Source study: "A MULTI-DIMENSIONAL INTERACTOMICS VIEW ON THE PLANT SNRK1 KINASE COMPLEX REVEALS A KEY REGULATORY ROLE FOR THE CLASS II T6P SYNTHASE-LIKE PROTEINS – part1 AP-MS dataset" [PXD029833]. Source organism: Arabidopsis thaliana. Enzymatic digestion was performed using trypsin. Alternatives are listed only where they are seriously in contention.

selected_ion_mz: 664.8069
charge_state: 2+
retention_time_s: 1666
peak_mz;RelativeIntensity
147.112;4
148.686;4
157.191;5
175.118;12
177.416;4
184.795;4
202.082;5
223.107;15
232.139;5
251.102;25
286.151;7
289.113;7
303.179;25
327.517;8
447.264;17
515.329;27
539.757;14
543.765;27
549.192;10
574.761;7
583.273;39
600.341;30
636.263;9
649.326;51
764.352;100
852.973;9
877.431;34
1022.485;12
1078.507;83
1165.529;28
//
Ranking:
1) YSGGSIDSDSGRK (confident)
Molecular formula: C53H85N17O23 | Calculated mass: 1327.6004 Da | Mass error: -0.9 ppm | Cleavages seen: 7 of 12
Annotation: y1 = 147.11, internal SGG = 202.08, a2 = 223.11, b2 = 251.10, internal SGGS = 289.11, y4 = 447.26, y11++ = 539.76, y12-NH3++ = 574.76, y12++ = 583.27, y6 = 649.33, y7 = 764.35, y8 = 877.43, y11 = 1078.51, y12 = 1165.53